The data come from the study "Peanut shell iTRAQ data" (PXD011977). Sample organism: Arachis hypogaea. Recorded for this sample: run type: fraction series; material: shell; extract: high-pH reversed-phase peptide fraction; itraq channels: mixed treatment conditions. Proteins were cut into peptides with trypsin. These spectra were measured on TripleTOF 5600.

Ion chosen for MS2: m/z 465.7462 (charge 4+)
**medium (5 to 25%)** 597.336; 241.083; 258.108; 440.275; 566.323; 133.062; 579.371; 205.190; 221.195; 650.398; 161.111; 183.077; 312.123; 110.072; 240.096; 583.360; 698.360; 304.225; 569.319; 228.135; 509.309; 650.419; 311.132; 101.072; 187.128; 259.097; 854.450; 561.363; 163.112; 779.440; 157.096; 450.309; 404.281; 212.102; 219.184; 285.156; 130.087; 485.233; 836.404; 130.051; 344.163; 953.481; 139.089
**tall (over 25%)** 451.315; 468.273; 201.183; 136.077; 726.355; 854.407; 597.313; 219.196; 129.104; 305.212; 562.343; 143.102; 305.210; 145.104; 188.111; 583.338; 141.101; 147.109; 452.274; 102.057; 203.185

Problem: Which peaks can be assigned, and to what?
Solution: 451.315 is y1 | 579.371 is y2 | 468.273 is b1 | 597.313 is b2 | 726.355 is b3 | 854.407 is b5 | 953.481 is b6 | 561.363 is y2-H2O | 562.343 is y2-NH3 | 836.404 is b5-H2O | 440.275 is a1 | 569.319 is a2 | 698.360 is a3 | 228.135 is int. AGV | 240.096 is int. EAG-H2O | 258.108 is int. EAG | 136.077 is imm Y | 305.210 is whole tag

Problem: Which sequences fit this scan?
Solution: [iTRAQ8plex]-YEEAGVQEAQK[iTRAQ8plex] (0.99)

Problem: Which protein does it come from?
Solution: UTP-monosaccharide-1-phosphate uridylyltransferase (Ahy_A08g038181, A0A445BST8), residues 107 to 117.

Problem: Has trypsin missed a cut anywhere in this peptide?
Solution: Zero.